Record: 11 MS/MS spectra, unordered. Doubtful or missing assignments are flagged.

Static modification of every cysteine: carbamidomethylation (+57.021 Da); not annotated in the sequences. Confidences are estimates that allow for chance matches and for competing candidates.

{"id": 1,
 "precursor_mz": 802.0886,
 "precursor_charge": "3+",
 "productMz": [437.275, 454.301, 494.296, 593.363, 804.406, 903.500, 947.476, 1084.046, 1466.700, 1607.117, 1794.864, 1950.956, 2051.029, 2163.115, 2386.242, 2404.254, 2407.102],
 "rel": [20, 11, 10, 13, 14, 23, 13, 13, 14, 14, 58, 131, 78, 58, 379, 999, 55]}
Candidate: QLIVGVNK(gg)MDSTEPPYSQKR
Assignment confidence: outside chance
Competing matches: QLIVGVNKMDSTEPPYSQK(gg)R (outside chance)
The doubt is over which residue is modified.
Neutral mass: 2403.244 Da
Fragment annotation (first sequence):
1794.864 → y14
947.476 → y15 2+
1950.956 → y16
2163.115 → y18
454.301 → b4
437.275 → b4-NH3
494.296 → b5-NH3
2404.254 → prec

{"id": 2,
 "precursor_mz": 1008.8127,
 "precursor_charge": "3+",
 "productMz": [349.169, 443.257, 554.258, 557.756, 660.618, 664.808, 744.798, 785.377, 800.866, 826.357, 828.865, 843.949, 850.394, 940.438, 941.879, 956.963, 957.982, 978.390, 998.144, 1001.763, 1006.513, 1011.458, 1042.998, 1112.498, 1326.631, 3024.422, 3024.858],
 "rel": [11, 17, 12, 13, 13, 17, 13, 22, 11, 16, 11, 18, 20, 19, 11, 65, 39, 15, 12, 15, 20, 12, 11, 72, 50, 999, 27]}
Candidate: LSLEGDHSTPPSAYGSVK(hib)PYTNFDAER
Assignment confidence: uncertain
Competing matches: n/a
Neutral mass: 3023.416 Da
Fragment annotation:
1112.498 → y9
1326.631 → y10
785.377 → y13 2+
1042.998 → y18 2+
443.257 → b4
940.438 → b9
956.963 → b18 2+
3024.422 → prec

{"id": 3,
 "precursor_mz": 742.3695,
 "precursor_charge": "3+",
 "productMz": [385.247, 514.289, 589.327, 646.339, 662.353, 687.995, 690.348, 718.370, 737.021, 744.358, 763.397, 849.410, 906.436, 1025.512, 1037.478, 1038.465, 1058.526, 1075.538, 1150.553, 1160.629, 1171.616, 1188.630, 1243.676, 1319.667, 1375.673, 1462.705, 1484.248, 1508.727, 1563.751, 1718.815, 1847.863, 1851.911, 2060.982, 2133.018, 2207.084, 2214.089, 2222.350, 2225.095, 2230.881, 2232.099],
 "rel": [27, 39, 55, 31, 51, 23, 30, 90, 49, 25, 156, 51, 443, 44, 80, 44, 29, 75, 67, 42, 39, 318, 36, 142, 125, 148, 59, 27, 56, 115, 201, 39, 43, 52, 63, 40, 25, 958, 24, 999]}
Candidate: YKEQLTPSQLMGMEK(hib)EAR
Assignment confidence: uncertain
Competing matches: n/a
Neutral mass: 2224.087 Da
Fragment annotation:
589.327 → y4
718.370 → y5
849.410 → y6
906.436 → y7
1037.478 → y8
1150.553 → y9
1462.705 → y12
1563.751 → y13
662.353 → b5
763.397 → b6
1075.538 → b9
1188.630 → b10
1319.667 → b11
1058.526 → b9-NH3
1171.616 → b10-NH3
1160.629 → a10
2225.095 → prec

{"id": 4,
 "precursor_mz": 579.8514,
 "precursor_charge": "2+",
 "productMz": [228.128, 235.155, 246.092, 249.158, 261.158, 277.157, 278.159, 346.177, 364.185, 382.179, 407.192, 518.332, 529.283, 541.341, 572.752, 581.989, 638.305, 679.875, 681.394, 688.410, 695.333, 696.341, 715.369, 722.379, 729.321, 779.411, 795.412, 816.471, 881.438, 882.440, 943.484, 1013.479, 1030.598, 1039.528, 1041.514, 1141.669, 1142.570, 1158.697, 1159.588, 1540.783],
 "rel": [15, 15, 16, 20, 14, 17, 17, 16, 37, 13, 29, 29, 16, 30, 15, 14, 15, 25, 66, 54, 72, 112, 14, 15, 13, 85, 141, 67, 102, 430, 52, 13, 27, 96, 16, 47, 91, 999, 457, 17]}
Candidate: K(hib)KQFGPLVR
Assignment confidence: outside chance
Competing matches: n/a
Neutral mass: 1157.688 Da
Fragment annotation:
541.341 → y5
688.410 → y6
816.471 → y7
1158.697 → prec

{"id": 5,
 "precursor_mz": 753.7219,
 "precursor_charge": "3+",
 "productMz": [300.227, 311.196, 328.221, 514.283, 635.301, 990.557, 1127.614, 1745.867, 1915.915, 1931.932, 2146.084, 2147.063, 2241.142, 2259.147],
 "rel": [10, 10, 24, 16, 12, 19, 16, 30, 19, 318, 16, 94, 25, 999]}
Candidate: LK(hib)GEMMDLQHGSLFLQTPK
Assignment confidence: uncertain
Competing matches: n/a
Neutral mass: 2258.144 Da
Fragment annotation:
990.557 → y9
1127.614 → y10
1745.867 → y15
1931.932 → y17
2146.084 → y18
328.221 → b2
514.283 → b4
635.301 → b10 2+
311.196 → b2-NH3
300.227 → a2
2259.147 → prec

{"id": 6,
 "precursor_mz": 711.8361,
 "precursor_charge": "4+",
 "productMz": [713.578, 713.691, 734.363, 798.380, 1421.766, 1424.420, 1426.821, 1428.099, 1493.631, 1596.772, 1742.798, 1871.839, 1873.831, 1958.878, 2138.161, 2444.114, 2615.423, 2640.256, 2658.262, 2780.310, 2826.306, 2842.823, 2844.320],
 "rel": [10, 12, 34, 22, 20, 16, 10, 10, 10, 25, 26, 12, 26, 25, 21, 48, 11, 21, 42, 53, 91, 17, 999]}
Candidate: DAK(hib)DKLESEM(ox)EDAYHEHQANLLR
Assignment confidence: outside chance
Competing matches: DAKDK(hib)LESEM(ox)EDAYHEHQANLLR (outside chance)
The doubt is over which residue is modified.
Neutral mass: 2843.315 Da
Fragment annotation (first sequence):
798.380 → y13 2+
1742.798 → y14
1871.839 → y15
1958.878 → y16
2444.114 → y20
2658.262 → y21
1493.631 → b12
2640.256 → y21-H2O
2844.320 → prec

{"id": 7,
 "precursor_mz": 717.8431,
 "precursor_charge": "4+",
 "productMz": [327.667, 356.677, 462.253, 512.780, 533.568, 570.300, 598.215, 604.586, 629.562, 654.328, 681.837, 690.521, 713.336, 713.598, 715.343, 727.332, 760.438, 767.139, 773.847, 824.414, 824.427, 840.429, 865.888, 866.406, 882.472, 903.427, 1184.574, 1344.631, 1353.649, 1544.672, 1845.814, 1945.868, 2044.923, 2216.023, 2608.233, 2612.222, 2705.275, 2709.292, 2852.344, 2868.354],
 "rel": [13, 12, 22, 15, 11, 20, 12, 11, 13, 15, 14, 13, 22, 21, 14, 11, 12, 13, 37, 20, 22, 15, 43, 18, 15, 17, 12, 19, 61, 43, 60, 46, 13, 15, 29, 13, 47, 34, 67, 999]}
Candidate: YPIEHGIITNWDDMEK(hib)IWHHTF
Assignment confidence: uncertain
Competing matches: n/a
Neutral mass: 2867.343 Da
Fragment annotation:
727.332 → y5
840.429 → y6
715.343 → y10 2+
1544.672 → y11
865.888 → y12 2+
1945.868 → y14
2608.233 → y20
2705.275 → y21
462.253 → b8 2+
512.780 → b9 2+
1344.631 → y21-NH3 2+
654.328 → b11-NH3 2+
713.336 → prec-H2O 4+
713.598 → prec-NH3 4+
2868.354 → prec

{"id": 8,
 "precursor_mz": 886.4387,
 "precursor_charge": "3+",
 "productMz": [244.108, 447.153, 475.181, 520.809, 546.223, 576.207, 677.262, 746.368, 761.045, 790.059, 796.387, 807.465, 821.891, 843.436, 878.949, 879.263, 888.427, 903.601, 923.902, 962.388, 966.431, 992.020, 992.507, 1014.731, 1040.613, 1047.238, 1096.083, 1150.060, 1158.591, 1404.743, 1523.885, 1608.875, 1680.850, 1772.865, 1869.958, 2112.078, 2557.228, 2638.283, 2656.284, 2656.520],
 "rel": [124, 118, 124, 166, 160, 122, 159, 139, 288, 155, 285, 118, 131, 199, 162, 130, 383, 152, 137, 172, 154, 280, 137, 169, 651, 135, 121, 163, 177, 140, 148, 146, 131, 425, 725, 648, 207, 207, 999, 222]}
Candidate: unassigned
Neutral mass: 2656.294 Da

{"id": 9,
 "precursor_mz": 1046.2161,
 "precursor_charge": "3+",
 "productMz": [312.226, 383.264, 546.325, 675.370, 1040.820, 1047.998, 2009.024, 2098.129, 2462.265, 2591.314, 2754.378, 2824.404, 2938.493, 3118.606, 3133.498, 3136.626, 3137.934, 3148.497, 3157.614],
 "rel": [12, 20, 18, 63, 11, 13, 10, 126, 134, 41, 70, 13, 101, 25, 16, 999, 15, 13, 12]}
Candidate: VVLAYEPVWAIGTGK(hib)TATPQQAQEVHEK
Assignment confidence: outside chance
Competing matches: n/a
Neutral mass: 3135.626 Da
Fragment annotation:
2009.024 → y18
2462.265 → y22
2591.314 → y23
2754.378 → y24
2938.493 → y26
312.226 → b3
383.264 → b4
546.325 → b5
675.370 → b6
3136.626 → prec

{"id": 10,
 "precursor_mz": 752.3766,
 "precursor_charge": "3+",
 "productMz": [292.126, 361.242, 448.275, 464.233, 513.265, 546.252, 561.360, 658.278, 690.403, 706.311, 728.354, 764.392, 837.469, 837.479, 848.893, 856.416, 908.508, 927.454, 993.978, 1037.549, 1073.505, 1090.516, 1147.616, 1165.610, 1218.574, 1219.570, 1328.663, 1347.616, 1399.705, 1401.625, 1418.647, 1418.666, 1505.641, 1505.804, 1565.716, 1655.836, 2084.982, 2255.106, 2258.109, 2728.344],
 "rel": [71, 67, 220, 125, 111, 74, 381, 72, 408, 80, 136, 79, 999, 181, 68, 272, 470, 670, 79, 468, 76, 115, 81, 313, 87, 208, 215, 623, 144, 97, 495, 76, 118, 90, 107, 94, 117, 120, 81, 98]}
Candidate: GIVDQSQQAYQEAFEISK(hib)K
Assignment confidence: probable
Competing matches: n/a
Modified residues: hydroxyisobutyrylation on K18
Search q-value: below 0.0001
Source protein: 14-3-3 protein zeta/delta (Ywhaz, P63101)
Neutral mass: 2254.108 Da
Fragment annotation:
361.242 → y2
448.275 → y3
561.360 → y4
690.403 → y5
837.469 → y6
908.508 → y7
1037.549 → y8
1165.610 → y9
1328.663 → y10
1399.705 → y11
764.392 → y12 2+
1655.836 → y13
2084.982 → y17
513.265 → b5
728.354 → b7
856.416 → b8
927.454 → b9
1090.516 → b10
1218.574 → b11
1347.616 → b12
1418.647 → b13
1565.716 → b14
1401.625 → b13-NH3
2255.106 → prec

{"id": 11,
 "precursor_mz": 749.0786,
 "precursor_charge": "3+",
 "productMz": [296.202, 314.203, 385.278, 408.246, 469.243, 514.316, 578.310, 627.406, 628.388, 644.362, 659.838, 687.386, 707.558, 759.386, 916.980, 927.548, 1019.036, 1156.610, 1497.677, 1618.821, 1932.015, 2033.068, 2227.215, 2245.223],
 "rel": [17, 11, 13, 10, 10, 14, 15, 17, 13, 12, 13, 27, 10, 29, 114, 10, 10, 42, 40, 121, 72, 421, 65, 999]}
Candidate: IVTVK(hib)TQAYPDQKPGTSGLR
Assignment confidence: uncertain
Competing matches: n/a
Neutral mass: 2244.214 Da
Fragment annotation:
687.386 → y7
408.246 → y8 2+
578.310 → y11 2+
659.838 → y12 2+
759.386 → y14 2+
1618.821 → y15
916.980 → y16 2+
1932.015 → y17
2033.068 → y18
314.203 → b3
627.406 → b5
927.548 → b8
296.202 → b3-H2O
2245.223 → prec
469.243 → internal PDQK

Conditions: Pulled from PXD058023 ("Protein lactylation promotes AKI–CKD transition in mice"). The sample was prepared from Mus musculus. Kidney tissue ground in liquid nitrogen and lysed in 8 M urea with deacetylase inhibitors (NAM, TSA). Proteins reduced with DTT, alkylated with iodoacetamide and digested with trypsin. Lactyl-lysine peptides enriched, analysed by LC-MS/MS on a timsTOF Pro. The peptides come from proteins digested with trypsin. Which instrument? timsTOF Pro. Fragment peaks have been charge-reduced to 1+ wherever their charge could be determined.